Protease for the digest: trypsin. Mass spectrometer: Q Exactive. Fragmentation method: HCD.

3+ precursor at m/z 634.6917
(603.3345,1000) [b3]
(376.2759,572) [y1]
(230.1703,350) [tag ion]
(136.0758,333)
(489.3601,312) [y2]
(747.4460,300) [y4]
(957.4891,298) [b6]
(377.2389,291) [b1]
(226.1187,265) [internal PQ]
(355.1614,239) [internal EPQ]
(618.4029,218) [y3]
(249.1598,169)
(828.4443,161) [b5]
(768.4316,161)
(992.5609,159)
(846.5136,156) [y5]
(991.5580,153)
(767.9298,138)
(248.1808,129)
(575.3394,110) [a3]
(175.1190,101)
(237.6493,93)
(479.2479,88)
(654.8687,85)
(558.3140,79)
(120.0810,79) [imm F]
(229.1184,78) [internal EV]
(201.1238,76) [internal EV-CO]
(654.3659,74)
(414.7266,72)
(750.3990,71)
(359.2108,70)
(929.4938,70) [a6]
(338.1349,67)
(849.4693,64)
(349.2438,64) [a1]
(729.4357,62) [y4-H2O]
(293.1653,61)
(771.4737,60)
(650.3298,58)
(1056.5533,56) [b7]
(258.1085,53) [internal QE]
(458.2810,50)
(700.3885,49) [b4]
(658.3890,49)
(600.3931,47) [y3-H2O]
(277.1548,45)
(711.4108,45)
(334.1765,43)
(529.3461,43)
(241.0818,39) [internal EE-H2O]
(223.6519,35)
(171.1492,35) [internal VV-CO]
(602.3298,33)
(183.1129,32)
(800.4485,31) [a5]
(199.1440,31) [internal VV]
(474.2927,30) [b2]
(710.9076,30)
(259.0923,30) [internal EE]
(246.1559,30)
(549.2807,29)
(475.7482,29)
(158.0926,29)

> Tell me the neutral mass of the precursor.
1901.053 Da, i.e. (m/z − 1.00728) × 3.

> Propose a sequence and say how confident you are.
(+229.16)-FPEPQEVVEELK(+229.16) (firm, 99%)

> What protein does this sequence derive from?
Selenoprotein H (SELENOH, Q8IZQ5), residues 107 to 118.

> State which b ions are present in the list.
b1, b2, b3, b4, b5, b6 and b7.

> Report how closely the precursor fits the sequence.
Error in ppm: -1.0 (calculated m/z 634.6923).